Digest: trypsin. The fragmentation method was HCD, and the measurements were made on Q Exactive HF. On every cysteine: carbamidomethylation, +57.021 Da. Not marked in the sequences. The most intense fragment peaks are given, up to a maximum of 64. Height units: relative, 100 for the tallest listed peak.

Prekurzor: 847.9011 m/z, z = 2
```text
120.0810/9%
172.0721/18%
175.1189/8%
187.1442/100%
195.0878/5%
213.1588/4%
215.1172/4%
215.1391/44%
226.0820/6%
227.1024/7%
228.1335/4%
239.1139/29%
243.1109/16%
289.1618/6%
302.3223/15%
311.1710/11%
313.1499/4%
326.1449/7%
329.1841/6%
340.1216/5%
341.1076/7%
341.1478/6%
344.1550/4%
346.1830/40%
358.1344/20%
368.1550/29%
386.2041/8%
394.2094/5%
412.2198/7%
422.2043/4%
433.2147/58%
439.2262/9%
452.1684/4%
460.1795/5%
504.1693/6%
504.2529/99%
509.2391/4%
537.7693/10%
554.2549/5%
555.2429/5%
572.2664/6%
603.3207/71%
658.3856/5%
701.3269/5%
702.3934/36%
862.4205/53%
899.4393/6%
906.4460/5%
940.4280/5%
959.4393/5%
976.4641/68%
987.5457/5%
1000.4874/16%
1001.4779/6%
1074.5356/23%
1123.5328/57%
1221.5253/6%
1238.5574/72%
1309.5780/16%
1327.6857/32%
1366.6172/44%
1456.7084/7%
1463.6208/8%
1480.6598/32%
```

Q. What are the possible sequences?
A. TLNGADFNCVVASGGGR
Probability: 99%

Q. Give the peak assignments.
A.
ion	m/z
imm. F	120.0810
internal NG	172.0721
y(1)	175.1189
a(2)	187.1442
b(2)	215.1391
internal LN	228.1335
internal NGA	243.1109
y(3)	289.1618
b(3)-H2O	311.1710
b(3)	329.1841
y(4)	346.1830
internal NGAD	358.1344
b(4)	386.2041
y(5)	433.2147
b(5)-H2O	439.2262
y(6)	504.2529
b(6)-H2O	554.2549
b(6)-NH3	555.2429
b(6)	572.2664
y(7)	603.3207
b(7)-H2O	701.3269
y(8)	702.3934
y(9)	862.4205
y(10)-NH3	959.4393
y(10)	976.4641
y(11)	1123.5328
y(12)-NH3	1221.5253
y(12)	1238.5574
y(14)	1366.6172
y(15)-NH3	1463.6208
y(15)	1480.6598

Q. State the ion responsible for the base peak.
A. The signal at m/z 187.1442 corresponds to a(2), namely the first 2 residues (TL), charge 1+, minus CO.

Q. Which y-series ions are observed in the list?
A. y1, y3, y4, y5, y6, y7, y8, y9, y10, y11, y12, y14 and y15.